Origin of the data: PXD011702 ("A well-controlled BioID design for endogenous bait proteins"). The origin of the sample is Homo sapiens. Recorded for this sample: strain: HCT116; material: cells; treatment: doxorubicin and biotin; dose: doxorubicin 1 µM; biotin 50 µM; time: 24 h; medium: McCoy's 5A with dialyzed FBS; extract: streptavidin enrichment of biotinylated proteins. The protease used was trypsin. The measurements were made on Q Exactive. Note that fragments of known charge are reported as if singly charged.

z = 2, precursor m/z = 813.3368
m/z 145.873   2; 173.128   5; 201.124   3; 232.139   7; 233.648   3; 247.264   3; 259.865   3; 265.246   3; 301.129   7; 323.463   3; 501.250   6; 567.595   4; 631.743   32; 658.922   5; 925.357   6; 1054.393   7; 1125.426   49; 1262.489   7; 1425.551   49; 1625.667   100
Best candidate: TVYHAEEVQC[+119.0041]DGR
Conf.: 80%
Neutral mass: 1624.659 Da
Peak assignments: 232.139 (y2); 925.357 (y7); 1054.393 (y8); 1125.426 (y9); 1262.489 (y10); 631.743 (y10++); 1425.551 (y11); 201.124 (b2); 501.250 (b4); 173.128 (a2); 1625.667 (prec); 301.129 (int. YH)